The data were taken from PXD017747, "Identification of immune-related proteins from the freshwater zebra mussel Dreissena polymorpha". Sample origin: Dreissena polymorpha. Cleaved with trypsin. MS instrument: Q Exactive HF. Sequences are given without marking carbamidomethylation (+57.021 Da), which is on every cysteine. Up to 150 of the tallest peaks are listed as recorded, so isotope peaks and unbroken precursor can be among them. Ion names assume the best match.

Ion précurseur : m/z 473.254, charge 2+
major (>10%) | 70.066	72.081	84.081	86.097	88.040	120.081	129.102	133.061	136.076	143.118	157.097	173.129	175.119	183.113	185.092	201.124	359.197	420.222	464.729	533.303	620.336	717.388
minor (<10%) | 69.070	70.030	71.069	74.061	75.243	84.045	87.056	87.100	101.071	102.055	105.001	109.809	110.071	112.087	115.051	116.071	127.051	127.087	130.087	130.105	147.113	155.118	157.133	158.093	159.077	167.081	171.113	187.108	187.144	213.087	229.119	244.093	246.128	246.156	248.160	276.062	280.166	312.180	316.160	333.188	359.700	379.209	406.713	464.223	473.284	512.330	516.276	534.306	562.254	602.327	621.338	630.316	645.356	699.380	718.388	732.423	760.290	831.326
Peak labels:
175.119  y1
333.188  y3
420.222  y4
533.303  y5
620.336  y6
717.388  y7
359.197  y7++
229.119  b2
158.093  y1-NH3
316.160  y3-NH3
516.276  y5-NH3
602.327  y6-H2O
699.380  y7-H2O
201.124  a2
157.097  internal PS-CO
159.077  internal SA
167.081  internal PS-H2O
185.092  internal PS
213.087  internal DP
70.066  imm. P
86.097  imm. L/I
88.040  imm. D
112.087  imm. R-NH3
71.069  imm. P isotope
87.100  imm. L/I isotope
359.700  y7++ isotope
534.306  y5 isotope
621.338  y6 isotope
718.388  y7 isotope
Leading candidate: LDPSLSASR (0.99)
Monoisotopic mass: 944.4927 Da; Matched intensity: 62%; Backbone bonds with an ion: 6 of 8; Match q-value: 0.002; Precursor neutral mass: 944.493 Da; Order not shown by the fragments: L1-D2, A7-S8